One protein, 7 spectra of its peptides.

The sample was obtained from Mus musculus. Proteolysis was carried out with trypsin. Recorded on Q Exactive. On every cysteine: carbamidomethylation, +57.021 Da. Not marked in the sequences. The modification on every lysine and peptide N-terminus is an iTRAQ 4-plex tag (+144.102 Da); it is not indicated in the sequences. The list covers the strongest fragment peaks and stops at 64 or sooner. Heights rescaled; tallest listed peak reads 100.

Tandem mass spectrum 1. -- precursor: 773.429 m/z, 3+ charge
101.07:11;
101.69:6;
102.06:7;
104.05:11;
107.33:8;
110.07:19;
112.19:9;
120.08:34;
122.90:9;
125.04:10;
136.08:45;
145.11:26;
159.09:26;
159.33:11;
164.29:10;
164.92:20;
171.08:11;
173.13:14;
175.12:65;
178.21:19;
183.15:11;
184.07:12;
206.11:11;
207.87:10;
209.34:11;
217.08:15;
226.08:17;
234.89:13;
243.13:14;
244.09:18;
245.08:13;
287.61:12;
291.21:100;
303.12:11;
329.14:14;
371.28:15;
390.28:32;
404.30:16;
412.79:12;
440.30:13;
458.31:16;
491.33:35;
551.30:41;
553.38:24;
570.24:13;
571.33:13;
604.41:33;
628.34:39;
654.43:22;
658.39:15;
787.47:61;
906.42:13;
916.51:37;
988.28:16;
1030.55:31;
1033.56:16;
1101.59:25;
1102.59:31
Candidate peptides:
#1 LISLTDENALAGNEELTVK | 0.99
Annotation: 102.06 [immonium E] | 145.11 [intact tag] | 291.21 [y1] | 371.28 [b2] | 390.28 [y2] | 440.30 [b3-H2O] | 458.31 [b3] | 491.33 [y3] | 553.38 [b4-H2O] | 604.41 [y4] | 654.43 [b5-H2O] | 787.47 [b6] | 916.51 [b7] | 1030.55 [b8] | 1033.56 [y8] | 1101.59 [b9] | 1102.59 [b9 13C]

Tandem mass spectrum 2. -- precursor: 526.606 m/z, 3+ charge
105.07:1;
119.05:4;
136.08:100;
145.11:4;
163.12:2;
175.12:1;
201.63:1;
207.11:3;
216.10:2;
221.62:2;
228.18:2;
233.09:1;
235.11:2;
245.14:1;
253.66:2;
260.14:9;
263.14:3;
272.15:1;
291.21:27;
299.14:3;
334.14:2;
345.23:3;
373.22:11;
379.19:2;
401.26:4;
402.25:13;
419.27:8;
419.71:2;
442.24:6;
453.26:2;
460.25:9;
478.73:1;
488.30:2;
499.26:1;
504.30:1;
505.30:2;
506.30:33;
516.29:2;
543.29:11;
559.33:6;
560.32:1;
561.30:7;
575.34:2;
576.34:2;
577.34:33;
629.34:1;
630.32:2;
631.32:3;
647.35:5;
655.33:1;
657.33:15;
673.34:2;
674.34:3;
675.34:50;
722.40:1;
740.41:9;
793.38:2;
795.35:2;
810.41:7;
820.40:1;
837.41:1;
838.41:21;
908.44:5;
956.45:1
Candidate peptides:
#1 DISTNYYASQK | 0.99
Annotation: 136.08 [immonium Y] | 145.11 [intact tag] | 201.63 [y2-NH3^2] | 207.11 [internal YA-CO] | 216.10 [internal TN] | 235.11 [internal YA] | 245.14 [y3-NH3^2] | 253.66 [y3^2] | 260.14 [b1] | 291.21 [y1] | 345.23 [a2] | 373.22 [b2] | 401.26 [y2-H2O] | 402.25 [y2-NH3] | 419.27 [y2] | 442.24 [b3-H2O] | 460.25 [b3] | 488.30 [y3-H2O] | 506.30 [y3] | 543.29 [b4-H2O] | 559.33 [y4-H2O] | 560.32 [y4-NH3] | 561.30 [b4] | 577.34 [y4] | 647.35 [a5] | 657.33 [b5-H2O] | 675.34 [b5] | 722.40 [y5-H2O] | 740.41 [y5] | 810.41 [a6] | 820.40 [b6-H2O] | 838.41 [b6]

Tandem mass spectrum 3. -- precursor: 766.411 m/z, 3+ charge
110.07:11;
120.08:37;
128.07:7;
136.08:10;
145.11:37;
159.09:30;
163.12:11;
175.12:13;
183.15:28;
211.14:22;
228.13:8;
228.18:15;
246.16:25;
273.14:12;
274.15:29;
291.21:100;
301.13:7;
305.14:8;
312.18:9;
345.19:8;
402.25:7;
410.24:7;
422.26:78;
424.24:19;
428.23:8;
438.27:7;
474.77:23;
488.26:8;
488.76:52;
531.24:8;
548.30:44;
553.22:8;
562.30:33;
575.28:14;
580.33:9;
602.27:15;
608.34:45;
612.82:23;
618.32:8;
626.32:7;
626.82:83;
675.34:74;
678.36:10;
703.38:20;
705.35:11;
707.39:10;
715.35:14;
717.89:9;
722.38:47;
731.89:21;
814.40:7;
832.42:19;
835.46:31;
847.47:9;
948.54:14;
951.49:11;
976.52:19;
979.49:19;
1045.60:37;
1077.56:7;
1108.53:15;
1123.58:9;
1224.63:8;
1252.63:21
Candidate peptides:
#1 EATEKEFEPLLNWMK | 0.99
Annotation: 120.08 [immonium F] | 145.11 [intact tag] | 159.09 [immonium W] | 183.15 [internal PL-CO] | 211.14 [internal PL] | 228.13 [internal LN] | 246.16 [a1] | 273.14 [internal NW-CO] | 274.15 [b1] | 291.21 [y1] | 301.13 [internal NW] | 345.19 [b2] | 402.25 [internal EK] | 422.26 [y2] | 424.24 [b5^2] | 428.23 [b3-H2O] | 438.27 [internal PLLN] | 488.76 [b6^2] | 562.30 [b7^2] | 575.28 [b4] | 608.34 [y3] | 626.82 [b8^2] | 675.34 [b9^2] | 678.36 [internal EKEF] | 705.35 [y4-NH3] | 722.38 [y4] | 731.89 [b10^2] | 835.46 [y5] | 847.47 [b5] | 948.54 [y6] | 976.52 [b6] | 1045.60 [y7] | 1123.58 [b7] | 1224.63 [a8] | 1252.63 [b8]

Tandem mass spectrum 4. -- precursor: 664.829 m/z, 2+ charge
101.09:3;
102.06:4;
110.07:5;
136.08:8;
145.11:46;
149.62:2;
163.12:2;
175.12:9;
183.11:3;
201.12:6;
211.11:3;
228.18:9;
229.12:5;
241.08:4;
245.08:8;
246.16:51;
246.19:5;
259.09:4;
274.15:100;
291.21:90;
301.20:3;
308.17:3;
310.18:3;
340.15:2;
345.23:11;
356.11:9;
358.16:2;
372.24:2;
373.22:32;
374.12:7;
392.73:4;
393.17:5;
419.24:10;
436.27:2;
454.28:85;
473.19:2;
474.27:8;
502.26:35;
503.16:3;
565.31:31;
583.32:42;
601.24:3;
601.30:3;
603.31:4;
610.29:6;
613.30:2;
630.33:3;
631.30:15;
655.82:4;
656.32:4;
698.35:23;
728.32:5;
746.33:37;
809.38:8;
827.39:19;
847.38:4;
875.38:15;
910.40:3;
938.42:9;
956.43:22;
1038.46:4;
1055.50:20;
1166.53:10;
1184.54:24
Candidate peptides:
#1 EVEEDEYK | 0.99
Annotation: 102.06 [immonium E] | 136.08 [immonium Y] | 145.11 [intact tag] | 201.12 [internal VE-CO] | 211.11 [internal VE-H2O] | 229.12 [internal VE] | 241.08 [internal EE-H2O] | 245.08 [internal ED] | 246.16 [a1] | 259.09 [internal EE] | 274.15 [b1] | 291.21 [y1] | 340.15 [internal VEE-H2O] | 345.23 [a2] | 356.11 [internal EED-H2O] | 358.16 [internal VEE] | 373.22 [b2] | 374.12 [internal EED] | 436.27 [y2-H2O] | 454.28 [y2] | 473.19 [internal VEED] | 474.27 [a3] | 502.26 [b3] | 503.16 [internal EEDE] | 565.31 [y3-H2O] | 583.32 [y3] | 603.31 [a4] | 613.30 [b4-H2O] | 631.30 [b4] | 655.82 [precursor-H2O^2] | 656.32 [precursor-H2O^2 13C] | 698.35 [y4] | 728.32 [b5-H2O] | 746.33 [b5] | 809.38 [y5-H2O] | 827.39 [y5] | 847.38 [a6] | 875.38 [b6] | 938.42 [y6-H2O] | 956.43 [y6] | 1055.50 [y7]

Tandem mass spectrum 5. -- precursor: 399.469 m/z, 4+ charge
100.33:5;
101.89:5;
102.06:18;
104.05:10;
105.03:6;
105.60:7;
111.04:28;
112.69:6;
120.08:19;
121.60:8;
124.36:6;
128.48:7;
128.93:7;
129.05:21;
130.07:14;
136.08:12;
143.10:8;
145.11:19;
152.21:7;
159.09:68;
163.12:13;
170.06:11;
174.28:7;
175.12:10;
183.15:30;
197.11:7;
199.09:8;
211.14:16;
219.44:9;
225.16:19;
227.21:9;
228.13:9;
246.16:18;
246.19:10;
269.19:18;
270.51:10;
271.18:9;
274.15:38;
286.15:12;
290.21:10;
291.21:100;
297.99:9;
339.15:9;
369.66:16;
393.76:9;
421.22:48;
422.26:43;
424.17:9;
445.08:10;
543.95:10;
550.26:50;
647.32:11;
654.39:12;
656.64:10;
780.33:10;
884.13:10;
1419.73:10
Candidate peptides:
#1 EFEPLLNWMK | 0.99
Annotation: 102.06 [immonium E] | 104.05 [immonium M] | 120.08 [immonium F] | 145.11 [intact tag] | 159.09 [immonium W] | 183.15 [internal PL-CO] | 211.14 [internal PL] | 228.13 [internal LN] | 246.16 [a1] | 274.15 [b1] | 291.21 [y1] | 421.22 [b2] | 422.26 [y2] | 550.26 [b3] | 647.32 [b4]

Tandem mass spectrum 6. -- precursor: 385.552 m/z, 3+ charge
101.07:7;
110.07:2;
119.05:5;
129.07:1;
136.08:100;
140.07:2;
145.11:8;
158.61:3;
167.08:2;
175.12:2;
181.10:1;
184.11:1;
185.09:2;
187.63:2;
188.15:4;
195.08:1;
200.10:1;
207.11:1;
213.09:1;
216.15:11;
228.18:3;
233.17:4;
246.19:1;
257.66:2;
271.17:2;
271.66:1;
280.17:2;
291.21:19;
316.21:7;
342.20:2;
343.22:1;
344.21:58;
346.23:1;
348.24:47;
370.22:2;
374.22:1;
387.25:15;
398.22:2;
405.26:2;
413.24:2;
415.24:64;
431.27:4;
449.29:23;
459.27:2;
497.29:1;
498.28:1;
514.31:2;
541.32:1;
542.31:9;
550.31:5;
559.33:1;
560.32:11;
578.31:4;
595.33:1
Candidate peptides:
#1 AQAYQTGK | 0.99
Annotation: 101.07 [immonium Q] | 136.08 [immonium Y] | 145.11 [intact tag] | 188.15 [a1] | 200.10 [internal QA] | 216.15 [b1] | 280.17 [y4-H2O^2] | 291.21 [y1] | 316.21 [a2] | 344.21 [b2] | 348.24 [y2] | 387.25 [a3] | 398.22 [b3-NH3] | 415.24 [b3] | 431.27 [y3-H2O] | 449.29 [y3] | 550.31 [a4] | 559.33 [y4-H2O] | 560.32 [y4-NH3] | 578.31 [b4]

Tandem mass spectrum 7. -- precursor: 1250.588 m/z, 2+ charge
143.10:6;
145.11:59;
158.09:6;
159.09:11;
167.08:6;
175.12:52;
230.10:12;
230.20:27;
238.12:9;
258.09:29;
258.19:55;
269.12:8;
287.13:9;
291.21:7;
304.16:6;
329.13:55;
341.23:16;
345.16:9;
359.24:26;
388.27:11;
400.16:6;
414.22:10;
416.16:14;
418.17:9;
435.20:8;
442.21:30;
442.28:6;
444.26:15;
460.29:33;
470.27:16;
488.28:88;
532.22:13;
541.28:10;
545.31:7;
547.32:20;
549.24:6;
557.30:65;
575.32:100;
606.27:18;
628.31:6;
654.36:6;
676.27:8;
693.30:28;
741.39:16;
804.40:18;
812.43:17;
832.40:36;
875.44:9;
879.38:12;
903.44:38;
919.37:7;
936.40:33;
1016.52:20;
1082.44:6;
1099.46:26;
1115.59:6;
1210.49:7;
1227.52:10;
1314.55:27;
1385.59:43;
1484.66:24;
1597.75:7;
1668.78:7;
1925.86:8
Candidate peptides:
#1 LTESPCALVASQYGWSGNMER | 0.99
Annotation: 145.11 [intact tag] | 158.09 [y1-NH3] | 159.09 [immonium W] | 175.12 [y1] | 230.10 [internal PC-CO] | 230.20 [a1] | 258.09 [internal PC] | 258.19 [b1] | 287.13 [y2-NH3] | 304.16 [y2] | 329.13 [internal PCA] | 341.23 [b2-H2O] | 345.16 [internal CAL] | 359.24 [b2] | 416.16 [internal SPCA] | 418.17 [y3-NH3] | 435.20 [y3] | 442.21 [internal PCAL] | 460.29 [a3] | 470.27 [b3-H2O] | 488.28 [b3] | 532.22 [y4-NH3] | 541.28 [internal PCALV] | 547.32 [a4] | 549.24 [y4] | 557.30 [b4-H2O] | 575.32 [b4] | 606.27 [y5] | 654.36 [b5-H2O] | 676.27 [y6-NH3] | 693.30 [y6] | 804.40 [a6] | 832.40 [b6] | 875.44 [a7] | 879.38 [y7] | 903.44 [b7] | 919.37 [y8-NH3] | 936.40 [y8] | 1016.52 [b8] | 1082.44 [y9-NH3] | 1099.46 [y9] | 1115.59 [b9] | 1210.49 [y10-NH3] | 1227.52 [y10] | 1314.55 [y11] | 1385.59 [y12] | 1484.66 [y13] | 1597.75 [y14] | 1668.78 [y15] | 1925.86 [y17]

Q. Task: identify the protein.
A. Endoplasmin (Hsp90b1, P08113).

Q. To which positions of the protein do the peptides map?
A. LISLTDENALAGNEELTVK (117-135), EVEEDEYK (349-356), EATEKEFEPLLNWMK (609-623), EFEPLLNWMK (614-623), LTESPCALVASQYGWSGNMER (640-660), AQAYQTGK (664-671), DISTNYYASQK (672-682).

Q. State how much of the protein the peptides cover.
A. Covered residues: 82/802 (10%).